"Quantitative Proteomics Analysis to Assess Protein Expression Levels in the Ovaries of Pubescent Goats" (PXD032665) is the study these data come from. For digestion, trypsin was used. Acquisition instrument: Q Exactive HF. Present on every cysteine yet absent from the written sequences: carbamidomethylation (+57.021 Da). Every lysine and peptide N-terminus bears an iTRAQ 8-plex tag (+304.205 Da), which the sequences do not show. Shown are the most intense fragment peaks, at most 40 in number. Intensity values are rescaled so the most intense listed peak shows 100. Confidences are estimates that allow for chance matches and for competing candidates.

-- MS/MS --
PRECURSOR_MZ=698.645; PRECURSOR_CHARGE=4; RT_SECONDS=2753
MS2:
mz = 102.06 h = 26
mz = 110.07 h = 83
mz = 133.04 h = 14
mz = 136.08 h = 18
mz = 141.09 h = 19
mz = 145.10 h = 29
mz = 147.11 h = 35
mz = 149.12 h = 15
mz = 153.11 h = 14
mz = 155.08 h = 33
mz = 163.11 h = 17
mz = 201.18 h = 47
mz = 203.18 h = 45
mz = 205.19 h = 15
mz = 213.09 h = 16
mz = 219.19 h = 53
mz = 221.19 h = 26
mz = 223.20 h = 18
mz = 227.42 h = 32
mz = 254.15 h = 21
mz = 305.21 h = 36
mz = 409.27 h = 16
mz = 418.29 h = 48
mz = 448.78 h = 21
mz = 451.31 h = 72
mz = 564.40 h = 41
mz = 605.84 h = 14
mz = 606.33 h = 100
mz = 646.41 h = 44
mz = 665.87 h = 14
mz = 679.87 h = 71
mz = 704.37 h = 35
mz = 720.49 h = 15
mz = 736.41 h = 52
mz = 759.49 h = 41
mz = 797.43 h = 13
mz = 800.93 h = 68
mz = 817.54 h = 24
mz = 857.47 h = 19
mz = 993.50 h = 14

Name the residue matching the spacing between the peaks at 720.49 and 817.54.
The gap equals 97.05 and corresponds to proline (P), which has a residue mass of 97.05.

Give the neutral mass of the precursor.
Computed: 2790.551 Da. Method: (m/z − 1.00728) × 4.

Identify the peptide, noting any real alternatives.
TEKEDFIELCTPGVIK [almost certain, 99%]

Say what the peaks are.
b5 2+	606.33
y1	451.31
b6 2+	679.87
b8 2+	800.93
b7 2+	736.41
y2	564.40
intact tag	305.21
immonium E	102.06
y5	817.54
internal PGV	254.15
b9 2+	857.47
y5 2+	409.27
y4	720.49
immonium C(cam)	133.04

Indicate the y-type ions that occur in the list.
y1, y2, y4 and y5.